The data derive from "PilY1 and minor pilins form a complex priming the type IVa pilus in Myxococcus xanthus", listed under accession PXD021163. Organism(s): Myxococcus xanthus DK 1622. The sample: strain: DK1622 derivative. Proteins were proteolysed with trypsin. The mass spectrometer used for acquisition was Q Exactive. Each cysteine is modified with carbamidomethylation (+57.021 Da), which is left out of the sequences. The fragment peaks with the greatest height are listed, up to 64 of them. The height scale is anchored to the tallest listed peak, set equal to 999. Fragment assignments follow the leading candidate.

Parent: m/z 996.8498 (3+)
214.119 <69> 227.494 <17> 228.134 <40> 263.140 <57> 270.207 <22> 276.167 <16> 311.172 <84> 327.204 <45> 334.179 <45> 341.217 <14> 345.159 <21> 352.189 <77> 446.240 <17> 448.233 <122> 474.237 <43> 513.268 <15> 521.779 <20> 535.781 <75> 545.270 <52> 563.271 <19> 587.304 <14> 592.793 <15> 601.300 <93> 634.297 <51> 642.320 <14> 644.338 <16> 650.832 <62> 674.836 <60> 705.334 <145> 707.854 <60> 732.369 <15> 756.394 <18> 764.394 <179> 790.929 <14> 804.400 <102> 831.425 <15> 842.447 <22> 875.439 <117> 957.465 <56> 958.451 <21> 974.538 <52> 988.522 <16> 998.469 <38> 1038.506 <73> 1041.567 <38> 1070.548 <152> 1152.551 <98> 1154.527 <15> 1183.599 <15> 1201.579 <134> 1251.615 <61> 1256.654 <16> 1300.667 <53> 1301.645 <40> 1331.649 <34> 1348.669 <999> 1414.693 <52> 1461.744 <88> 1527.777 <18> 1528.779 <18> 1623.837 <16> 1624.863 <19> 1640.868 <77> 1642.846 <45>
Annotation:
448.233	y4
634.297	y6 +AD
705.334	y7 +A
804.400	y8 +V
875.439	y9 +A
1038.506	y10 +Y
1152.551	y11 +N
1251.615	y12 +V
1348.669	y13 +P
674.836	y13^2
1461.744	y14 +L
842.447	b7
957.465	b8 +D
1070.548	b9 +L
535.781	b9^2
1201.579	b10 +M
601.300	b10^2
1300.667	b11 +V
650.832	b11^2
1414.693	b12 +N
707.854	b12^2
1527.777	b13 +L
764.394	b13^2
1640.868	b14 +L
1331.649	y13-17
592.793	b10-17^2
642.320	b11-17^2
1623.837	b14-17
214.119	VN internal
228.134	NL internal
311.172	PVN internal
327.204	VNL internal
334.179	YAV internal
341.217	NLL internal
345.159	MVN internal
474.237	PVNY internal
545.270	PVNYA internal
644.338	PVNYAV internal
1528.779	b13 isotope
First choice: KSLQQQEDLMVNLLPVNYAVAADMAAR
P(correct): 99%
Mods: none
Molecular formula: C129H214N36O41S2
Bond coverage: 16 of 26
Protein match: Type IV pilus secretin PilQ (pilQ, Q1D0B4)
Position in protein: 567-593
Protein's organism: Myxococcus xanthus
Measured neutral mass: 2987.528 Da